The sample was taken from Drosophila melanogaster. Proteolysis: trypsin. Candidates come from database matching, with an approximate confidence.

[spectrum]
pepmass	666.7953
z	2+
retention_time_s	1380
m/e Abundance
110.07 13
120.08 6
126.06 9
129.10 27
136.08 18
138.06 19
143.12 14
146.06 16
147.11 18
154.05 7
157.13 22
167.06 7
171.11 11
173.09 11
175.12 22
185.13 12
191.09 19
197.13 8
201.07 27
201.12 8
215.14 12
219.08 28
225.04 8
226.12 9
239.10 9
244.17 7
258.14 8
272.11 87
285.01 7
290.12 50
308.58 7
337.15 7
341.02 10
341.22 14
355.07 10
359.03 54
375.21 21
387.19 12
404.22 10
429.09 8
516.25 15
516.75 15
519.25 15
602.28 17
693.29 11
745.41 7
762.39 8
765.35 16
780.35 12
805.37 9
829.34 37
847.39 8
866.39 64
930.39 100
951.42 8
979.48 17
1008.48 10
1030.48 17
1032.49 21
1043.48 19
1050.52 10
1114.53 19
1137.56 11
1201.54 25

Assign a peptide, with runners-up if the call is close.
MSAITYM[Oxidation]DQEK (prob. 99%)

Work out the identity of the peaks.
129.10 y1-H2O, 136.08 immonium Y, 147.11 y1, 157.13 internal AI-CO, 185.13 internal AI, 191.09 a2, 197.13 internal IT-H2O, 201.07 b2-H2O, 215.14 internal IT, 219.08 b2, 258.14 y2-H2O, 272.11 b3-H2O, 290.12 b3, 387.19 y3-NH3, 404.22 y3, 519.25 y4, 602.28 y5-CH4SO, 765.35 y6-CH4SO, 829.34 y6, 866.39 y7-CH4SO, 930.39 y7, 979.48 y8-CH4SO, 1043.48 y8, 1050.52 y9-CH4SO, 1114.53 y9, 1201.54 y10

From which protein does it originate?
Serine/threonine-protein kinase polo (polo, P52304), residues 527 to 537.